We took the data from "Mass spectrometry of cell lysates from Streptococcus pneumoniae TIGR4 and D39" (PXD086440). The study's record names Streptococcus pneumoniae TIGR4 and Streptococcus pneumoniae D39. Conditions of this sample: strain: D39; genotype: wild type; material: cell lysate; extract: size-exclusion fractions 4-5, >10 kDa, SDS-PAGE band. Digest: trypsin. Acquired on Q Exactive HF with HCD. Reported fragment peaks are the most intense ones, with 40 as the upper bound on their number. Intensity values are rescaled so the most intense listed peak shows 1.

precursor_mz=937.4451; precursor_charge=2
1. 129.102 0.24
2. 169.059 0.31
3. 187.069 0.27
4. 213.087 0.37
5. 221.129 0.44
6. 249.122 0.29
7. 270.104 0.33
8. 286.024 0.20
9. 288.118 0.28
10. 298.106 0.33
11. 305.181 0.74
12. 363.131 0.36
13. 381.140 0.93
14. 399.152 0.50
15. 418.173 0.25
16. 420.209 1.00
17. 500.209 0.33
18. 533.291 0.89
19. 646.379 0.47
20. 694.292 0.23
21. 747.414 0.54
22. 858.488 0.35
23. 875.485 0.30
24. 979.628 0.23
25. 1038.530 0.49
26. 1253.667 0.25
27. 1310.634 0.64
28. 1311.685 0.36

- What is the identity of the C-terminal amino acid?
  K (lysine).

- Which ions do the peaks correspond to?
  305.18 -> y3 +ASK, 420.21 -> y4 +D, 533.29 -> y5 +I, 646.38 -> y6 +I, 747.41 -> y7 +T, 875.49 -> y8 +Q, 1038.53 -> y9 +Y, 1310.63 -> y12 +GNT, 187.07 -> b2 +EG, 129.10 -> y1-H2O, 169.06 -> b2-H2O, 298.11 -> b3-H2O, 399.15 -> b4-H2O, 288.12 -> a3, 221.13 -> internal-TF-CO, 249.12 -> internal-TF

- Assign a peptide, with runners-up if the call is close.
  EGETFGNTYQTIIDASK, firm, 99%